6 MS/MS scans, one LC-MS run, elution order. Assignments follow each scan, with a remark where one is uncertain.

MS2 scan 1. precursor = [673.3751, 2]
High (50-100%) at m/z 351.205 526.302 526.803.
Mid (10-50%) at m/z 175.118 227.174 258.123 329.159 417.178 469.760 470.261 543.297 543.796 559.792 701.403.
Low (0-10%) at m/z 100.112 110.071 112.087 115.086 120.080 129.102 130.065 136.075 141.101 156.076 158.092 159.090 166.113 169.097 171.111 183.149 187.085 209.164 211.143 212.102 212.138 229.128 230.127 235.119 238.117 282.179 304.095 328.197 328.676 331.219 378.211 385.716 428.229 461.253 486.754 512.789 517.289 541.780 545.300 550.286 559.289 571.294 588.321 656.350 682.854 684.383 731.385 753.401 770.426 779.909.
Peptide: no reliable match

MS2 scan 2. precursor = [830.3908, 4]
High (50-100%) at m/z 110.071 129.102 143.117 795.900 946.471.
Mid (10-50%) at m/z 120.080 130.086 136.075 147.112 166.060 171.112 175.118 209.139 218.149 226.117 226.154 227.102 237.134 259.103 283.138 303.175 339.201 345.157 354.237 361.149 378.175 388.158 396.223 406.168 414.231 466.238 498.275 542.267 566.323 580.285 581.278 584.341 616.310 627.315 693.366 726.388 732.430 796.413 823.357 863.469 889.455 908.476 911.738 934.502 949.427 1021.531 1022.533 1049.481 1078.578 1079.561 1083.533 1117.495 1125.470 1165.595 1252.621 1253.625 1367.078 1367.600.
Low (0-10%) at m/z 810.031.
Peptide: AVGDKLPECEADDGCPKPPEIAHGYVEHSVR (confidence 90%)
Precursor mass error: -3.1 ppm; Stretches of unproven order: A1-V2, G3-L6, P7-C15, P16-K17, E20-A22, H28-V30
Assigned peaks: [(175.12, "y1+"), (498.28, "y4+"), (627.32, "y5+"), (726.39, "y6+"), (889.46, "y7+"), (946.47, "y8+"), (1083.53, "y9+"), (542.27, "y9++"), (466.24, "y12+++"), (795.90, "y14++"), (908.48, "y16++"), (171.11, "b2+"), (584.34, "b6+"), (566.32, "b6-H2O+"), (143.12, "a2+"), (414.23, "internal GDKL"), (110.07, "H immonium"), (136.08, "Y immonium")]

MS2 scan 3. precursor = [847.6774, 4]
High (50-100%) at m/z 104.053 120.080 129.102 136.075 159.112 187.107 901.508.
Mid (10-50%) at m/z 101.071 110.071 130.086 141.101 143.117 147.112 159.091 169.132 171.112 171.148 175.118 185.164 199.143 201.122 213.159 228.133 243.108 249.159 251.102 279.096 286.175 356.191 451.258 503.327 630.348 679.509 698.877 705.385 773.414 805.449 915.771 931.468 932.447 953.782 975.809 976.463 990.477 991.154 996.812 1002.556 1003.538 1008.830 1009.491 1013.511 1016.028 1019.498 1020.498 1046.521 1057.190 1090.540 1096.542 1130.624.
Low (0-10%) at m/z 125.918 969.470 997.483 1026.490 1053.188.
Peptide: MPCAEDYLSVVLNQLCVLHEKTPVSDRVTK (confidence 60%)
Assigned peaks: [(147.11, "y1+"), (503.33, "y4+"), (705.39, "y6+"), (901.51, "y8+"), (451.26, "y8++"), (1002.56, "y9+"), (630.35, "y11++"), (698.88, "y12++"), (129.10, "y1-H2O+"), (130.09, "y1-NH3+"), (286.18, "internal SVV"), (356.19, "internal LNQ"), (101.07, "Q immonium"), (104.05, "M immonium"), (110.07, "H immonium"), (136.08, "Y immonium")]

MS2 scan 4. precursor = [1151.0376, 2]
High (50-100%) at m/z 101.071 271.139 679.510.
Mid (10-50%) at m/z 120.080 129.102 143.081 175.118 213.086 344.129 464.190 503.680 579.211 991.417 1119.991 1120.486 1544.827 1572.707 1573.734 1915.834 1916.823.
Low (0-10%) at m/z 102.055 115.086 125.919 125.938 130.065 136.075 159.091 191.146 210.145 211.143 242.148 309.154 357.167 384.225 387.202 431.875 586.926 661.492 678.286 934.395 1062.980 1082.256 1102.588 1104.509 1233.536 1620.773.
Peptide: no confident match

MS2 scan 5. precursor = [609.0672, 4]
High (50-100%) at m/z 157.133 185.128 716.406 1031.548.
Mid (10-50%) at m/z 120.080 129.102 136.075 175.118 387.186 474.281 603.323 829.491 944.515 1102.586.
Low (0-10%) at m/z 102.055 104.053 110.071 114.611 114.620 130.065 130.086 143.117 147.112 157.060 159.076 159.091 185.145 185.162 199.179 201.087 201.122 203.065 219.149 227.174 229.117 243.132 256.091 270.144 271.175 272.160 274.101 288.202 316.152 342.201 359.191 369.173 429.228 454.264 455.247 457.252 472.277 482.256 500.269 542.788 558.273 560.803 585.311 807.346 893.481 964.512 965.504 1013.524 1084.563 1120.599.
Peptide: IAEYMNHLIDIGVAGFRLDASK (confidence 30%) / IAEYMNHLIDIGVAGFRIDASK (confidence 30%)
Leucine and isoleucine cannot be told apart here.
Assigned peaks for the first candidate: [(147.11, "y1+"), (893.48, "y8+"), (964.51, "y9+"), (1120.60, "y11+"), (560.80, "y11++"), (185.13, "b2+"), (129.10, "y1-H2O+"), (130.09, "y1-NH3+"), (1102.59, "y11-H2O+"), (157.13, "a2+"), (256.09, "internal DAS-H2O"), (274.10, "internal DAS"), (342.20, "internal LID"), (102.06, "E immonium"), (104.05, "M immonium"), (110.07, "H immonium"), (120.08, "F immonium"), (136.08, "Y immonium")]
Likely also present: LASDLLEWIR/2 at m/z 608.34, with y1+ 175.12, b3+ 272.16, y2+ 288.20, b4+ 387.19, y3+ 474.28, b5+ 500.27, y4+ 603.32, y5+ 716.41, y6+ 829.49, y7+ 944.52, y8+ 1031.55

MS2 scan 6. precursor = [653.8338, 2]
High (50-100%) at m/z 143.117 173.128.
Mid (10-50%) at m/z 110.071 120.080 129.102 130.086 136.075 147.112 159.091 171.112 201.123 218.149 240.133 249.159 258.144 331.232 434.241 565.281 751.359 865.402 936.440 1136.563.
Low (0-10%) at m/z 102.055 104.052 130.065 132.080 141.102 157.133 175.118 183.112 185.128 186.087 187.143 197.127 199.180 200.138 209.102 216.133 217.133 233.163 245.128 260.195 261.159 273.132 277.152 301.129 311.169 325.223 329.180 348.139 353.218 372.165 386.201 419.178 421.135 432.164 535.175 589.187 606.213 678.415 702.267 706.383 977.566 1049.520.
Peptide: GISLANWMCLAK (confidence 99%)
Precursor mass error: -3.3 ppm; Stretches of unproven order: G1-I2
Assigned peaks: [(147.11, "y1+"), (218.15, "y2+"), (331.23, "y3+"), (434.24, "y4+"), (565.28, "y5+"), (751.36, "y6+"), (865.40, "y7+"), (936.44, "y8+"), (1049.52, "y9+"), (1136.56, "y10+"), (171.11, "b2+"), (258.14, "b3+"), (129.10, "y1-H2O+"), (130.09, "y1-NH3+"), (200.14, "y2-H2O+"), (201.12, "y2-NH3+"), (240.13, "b3-H2O+"), (353.22, "b4-H2O+"), (143.12, "a2+"), (157.13, "internal LA-CO"), (185.13, "internal LA"), (186.09, "internal AN"), (273.13, "internal NW-CO"), (301.13, "internal NW"), (348.14, "internal MCL"), (372.17, "internal ANW"), (386.20, "internal SLAN"), (419.18, "internal MCLA"), (421.14, "internal WMC"), (432.16, "internal NWM"), (535.18, "internal NWMC"), (104.05, "M immonium"), (159.09, "W immonium")]

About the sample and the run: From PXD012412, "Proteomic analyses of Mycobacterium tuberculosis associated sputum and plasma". The study's record names Mycobacterium tuberculosis and Homo sapiens. The sample: extract: FASP tryptic digest. The peptides result from digestion with trypsin. The instrument was Q Exactive, and the fragmentation method was HCD.